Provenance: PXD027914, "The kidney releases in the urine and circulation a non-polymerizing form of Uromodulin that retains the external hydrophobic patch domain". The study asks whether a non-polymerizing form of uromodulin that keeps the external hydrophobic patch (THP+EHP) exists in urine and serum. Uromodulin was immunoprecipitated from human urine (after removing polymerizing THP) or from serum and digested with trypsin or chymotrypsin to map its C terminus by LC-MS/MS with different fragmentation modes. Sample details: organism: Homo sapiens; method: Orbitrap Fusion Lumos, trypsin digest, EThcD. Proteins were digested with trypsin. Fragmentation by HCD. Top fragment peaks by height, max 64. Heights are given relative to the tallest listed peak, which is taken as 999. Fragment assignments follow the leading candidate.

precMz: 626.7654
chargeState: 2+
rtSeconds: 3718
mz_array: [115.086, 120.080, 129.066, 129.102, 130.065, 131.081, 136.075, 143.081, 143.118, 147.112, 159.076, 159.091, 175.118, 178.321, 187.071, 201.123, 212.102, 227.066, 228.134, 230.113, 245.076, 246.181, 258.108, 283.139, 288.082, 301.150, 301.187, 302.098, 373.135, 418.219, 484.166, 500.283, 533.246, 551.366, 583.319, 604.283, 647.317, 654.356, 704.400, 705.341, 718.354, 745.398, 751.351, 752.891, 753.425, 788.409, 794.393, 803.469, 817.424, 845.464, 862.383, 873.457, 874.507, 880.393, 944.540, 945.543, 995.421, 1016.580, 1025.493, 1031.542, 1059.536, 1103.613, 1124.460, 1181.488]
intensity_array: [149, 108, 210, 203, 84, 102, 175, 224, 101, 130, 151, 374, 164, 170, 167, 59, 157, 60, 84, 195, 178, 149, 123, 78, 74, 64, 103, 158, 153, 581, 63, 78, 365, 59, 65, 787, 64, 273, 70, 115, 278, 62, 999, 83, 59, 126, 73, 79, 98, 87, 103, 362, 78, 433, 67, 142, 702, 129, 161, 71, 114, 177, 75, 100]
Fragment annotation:
175.118 → y1+
418.219 → y3+
533.246 → y4+
604.283 → y5+
751.351 → y6+
880.393 → y7+
995.421 → y8+
1124.460 → y9+
1181.488 → y10+
129.066 → b2+
258.108 → b3+
373.135 → b4+
862.383 → y7-H2O+
484.166 → b5-H2O+
230.113 → a3+
159.076 → int GE-CO
187.071 → int GE
227.066 → int ED-H2O
245.076 → int ED
302.098 → int GED
120.080 → F immonium
159.091 → W immonium
Potential peptides:
  AGEDEFADGWR, almost certain, 99%
Modified residues: none
Elemental formula: C54H73N15O20
Precursor error: +0.5 ppm
Intensity explained: 55%
Bonds covered: 9 of 10